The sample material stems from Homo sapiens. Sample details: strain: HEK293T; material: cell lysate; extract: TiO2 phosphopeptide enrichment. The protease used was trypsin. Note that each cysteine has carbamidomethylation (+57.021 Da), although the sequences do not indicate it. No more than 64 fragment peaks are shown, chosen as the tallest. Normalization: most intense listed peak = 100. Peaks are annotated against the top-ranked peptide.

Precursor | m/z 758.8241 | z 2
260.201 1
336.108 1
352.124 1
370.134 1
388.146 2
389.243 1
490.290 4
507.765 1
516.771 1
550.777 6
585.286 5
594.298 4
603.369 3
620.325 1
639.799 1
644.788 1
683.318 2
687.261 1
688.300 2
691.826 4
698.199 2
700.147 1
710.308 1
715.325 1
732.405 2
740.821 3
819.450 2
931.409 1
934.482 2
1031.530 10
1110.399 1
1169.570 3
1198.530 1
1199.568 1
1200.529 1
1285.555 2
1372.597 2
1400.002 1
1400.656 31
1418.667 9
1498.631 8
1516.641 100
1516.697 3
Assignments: y2 +LK 260.201, y3 +E 389.243, y4 +T 490.290, y5 +I 603.369, y6 +E 732.405, y7 +S 819.450, y8 +D 934.482, y9 +P 1031.530, y10 +S[+79.9663] 1198.530, y11 +S 1285.555, y12 +S 1372.597, b7 698.199, y10-H3PO4 2+ 550.777, y11-H3PO4 2+ 594.298, b5-H3PO4 388.146, b8-H3PO4 687.261, b11-H2O 1110.399, prec 1516.641
Suggested sequence: SGSSS[+79.9663]PDSEITELK
Confidence in the match: almost certain, 99%
Runners-up: none
Mods: phosphorylation on S5; Elemental formula: C58H98N15O30P; Calculated mass: 1515.6342 Da; Error: -0.3 ppm; Backbone bonds with an ion: 11 of 13; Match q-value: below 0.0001; Taxon: Homo sapiens; Measured neutral mass: 1515.634 Da